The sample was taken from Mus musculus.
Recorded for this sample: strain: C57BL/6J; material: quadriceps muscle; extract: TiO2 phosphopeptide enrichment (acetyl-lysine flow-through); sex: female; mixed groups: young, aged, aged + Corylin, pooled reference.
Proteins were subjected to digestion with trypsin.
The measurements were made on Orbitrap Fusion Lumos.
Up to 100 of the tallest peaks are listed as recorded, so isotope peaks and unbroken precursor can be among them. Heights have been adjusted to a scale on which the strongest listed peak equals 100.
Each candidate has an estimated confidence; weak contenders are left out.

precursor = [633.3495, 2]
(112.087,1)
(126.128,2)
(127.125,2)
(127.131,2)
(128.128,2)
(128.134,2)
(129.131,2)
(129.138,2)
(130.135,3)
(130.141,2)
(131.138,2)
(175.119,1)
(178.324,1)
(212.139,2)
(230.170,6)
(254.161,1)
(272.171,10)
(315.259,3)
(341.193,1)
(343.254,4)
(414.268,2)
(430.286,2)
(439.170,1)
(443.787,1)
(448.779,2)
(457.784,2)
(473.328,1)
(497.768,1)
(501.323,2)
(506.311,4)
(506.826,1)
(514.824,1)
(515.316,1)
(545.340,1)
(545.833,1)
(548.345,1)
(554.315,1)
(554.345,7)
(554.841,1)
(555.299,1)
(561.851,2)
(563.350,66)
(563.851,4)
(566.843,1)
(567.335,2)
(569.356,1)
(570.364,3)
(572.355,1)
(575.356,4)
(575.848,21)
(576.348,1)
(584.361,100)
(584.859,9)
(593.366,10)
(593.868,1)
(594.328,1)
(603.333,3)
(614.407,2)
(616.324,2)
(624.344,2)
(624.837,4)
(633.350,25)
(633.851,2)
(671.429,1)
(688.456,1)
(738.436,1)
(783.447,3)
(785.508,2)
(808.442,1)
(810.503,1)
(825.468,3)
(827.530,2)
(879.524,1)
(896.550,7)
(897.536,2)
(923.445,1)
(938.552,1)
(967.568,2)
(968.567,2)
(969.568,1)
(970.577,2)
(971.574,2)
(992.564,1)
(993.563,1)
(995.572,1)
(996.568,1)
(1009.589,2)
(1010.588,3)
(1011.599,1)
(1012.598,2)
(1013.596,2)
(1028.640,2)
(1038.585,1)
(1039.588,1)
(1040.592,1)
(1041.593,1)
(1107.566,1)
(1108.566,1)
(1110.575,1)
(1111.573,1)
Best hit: [TMT6plex]-LSALGRS[Phospho]PR (99%)
Modifications: a TMT 6/10/11-plex tag on the N-terminus and phosphorylation on S7
Chemical formula: C48[13C]4H94N16[15N]O17P
Monoisotopic mass: 1264.6856 Da
Mass error: -0.9 ppm
Share of listed intensity explained: 54%
Bond coverage: 8 of 8
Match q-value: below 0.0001
From protein: Striated muscle-specific serine/threonine-protein kinase (Speg, Q62407)
Protein's organism: Mus musculus
Measured neutral mass: 1264.684 Da
Order not fixed by the main ion series: none
Annotation:
* 112.087 = imm. R-NH3
* 126.128 = tag reporter
* 127.125 = tag reporter
* 127.131 = tag reporter
* 128.128 = tag reporter
* 128.134 = tag reporter
* 129.131 = tag reporter
* 129.138 = tag reporter
* 130.135 = tag reporter
* 130.141 = tag reporter
* 131.138 = tag reporter
* 175.119 = y1
* 230.170 = whole tag
* 254.161 = y2-H2O
* 272.171 = y2
* 315.259 = a1
* 341.193 = y3-H3PO4
* 343.254 = b1
* 414.268 = b6(2+)
* 430.286 = b2
* 439.170 = y3
* 448.779 = b7-H3PO4(2+)
* 473.328 = a3
* 497.768 = b7(2+)
* 501.323 = b3
* 554.315 = y5-H3PO4
* 584.361 = precursor-H3PO4(2+)
* 584.859 = precursor-H3PO4(2+)+i
* 614.407 = b4
* 624.344 = precursor-H2O(2+)
* 624.837 = precursor-NH3(2+)
* 633.350 = precursor(2+)
* 633.851 = precursor(2+)+i
* 671.429 = b5
* 738.436 = y7-H3PO4
* 810.503 = b6-NH3
* 825.468 = y8-H3PO4
* 827.530 = b6
* 896.550 = b7-H3PO4
* 923.445 = y8